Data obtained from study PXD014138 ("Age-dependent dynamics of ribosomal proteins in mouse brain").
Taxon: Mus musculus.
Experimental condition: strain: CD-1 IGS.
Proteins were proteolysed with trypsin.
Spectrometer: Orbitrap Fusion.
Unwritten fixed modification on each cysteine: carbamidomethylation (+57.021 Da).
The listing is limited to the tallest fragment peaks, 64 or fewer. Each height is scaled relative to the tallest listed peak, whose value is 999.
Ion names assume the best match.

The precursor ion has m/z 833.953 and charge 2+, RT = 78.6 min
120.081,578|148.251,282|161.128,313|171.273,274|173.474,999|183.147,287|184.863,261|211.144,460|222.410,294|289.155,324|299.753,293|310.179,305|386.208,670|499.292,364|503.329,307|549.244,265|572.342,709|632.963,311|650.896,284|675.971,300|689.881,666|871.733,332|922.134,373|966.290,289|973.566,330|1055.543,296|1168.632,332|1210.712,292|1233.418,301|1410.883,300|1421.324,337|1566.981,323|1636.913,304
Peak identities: y_6+ = 572.34, y_10+ = 1055.54, y_13++ = 689.88, b_2+ = 289.16, b_3+ = 386.21, b_4+ = 499.29, Imm-F = 120.08
Possible sequences:
* (+27.99)-LFPLIQAM(+15.99)HPSLAGK, probability 40%